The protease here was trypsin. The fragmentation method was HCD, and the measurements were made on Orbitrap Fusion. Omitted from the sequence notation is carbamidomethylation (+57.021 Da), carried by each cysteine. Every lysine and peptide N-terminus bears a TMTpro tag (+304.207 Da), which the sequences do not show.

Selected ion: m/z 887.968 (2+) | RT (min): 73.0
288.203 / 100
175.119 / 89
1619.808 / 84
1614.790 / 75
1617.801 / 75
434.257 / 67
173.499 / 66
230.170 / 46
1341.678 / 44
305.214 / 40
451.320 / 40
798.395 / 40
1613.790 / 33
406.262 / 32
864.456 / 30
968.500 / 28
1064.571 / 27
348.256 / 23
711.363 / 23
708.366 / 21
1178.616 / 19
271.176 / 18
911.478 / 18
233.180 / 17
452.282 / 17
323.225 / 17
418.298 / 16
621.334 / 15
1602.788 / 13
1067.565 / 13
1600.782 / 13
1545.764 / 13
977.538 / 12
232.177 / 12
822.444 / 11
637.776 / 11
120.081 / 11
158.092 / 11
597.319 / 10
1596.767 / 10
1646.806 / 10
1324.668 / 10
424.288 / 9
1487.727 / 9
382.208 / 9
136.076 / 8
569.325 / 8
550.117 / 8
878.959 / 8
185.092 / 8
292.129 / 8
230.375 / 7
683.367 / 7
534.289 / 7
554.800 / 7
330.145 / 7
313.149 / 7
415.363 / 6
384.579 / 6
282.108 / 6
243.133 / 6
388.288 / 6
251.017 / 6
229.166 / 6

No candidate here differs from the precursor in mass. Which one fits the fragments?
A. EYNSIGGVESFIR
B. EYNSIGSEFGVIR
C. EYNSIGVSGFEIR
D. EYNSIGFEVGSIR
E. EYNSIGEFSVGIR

Pick C, EYNSIGVSGFEIR.

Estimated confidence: near certain
Peak annotations:
mz,ion
288.203,y2
175.119,y1
434.257,b1
1341.678,y12
305.214,intact tag
798.395,b4
406.262,a1
864.456,y8
968.500,b6
1064.571,y10
711.363,b3
708.366,y6
1178.616,y11
271.176,y2-NH3
911.478,b5
621.334,y5
1067.565,b7
977.538,y9
120.081,Imm-F
158.092,y1-NH3
597.319,b2
1487.727,b11
136.076,Imm-Y
569.325,a2
878.959,precursor-H2O^2
292.129,int(SGF)
683.367,a3
243.133,int(EI)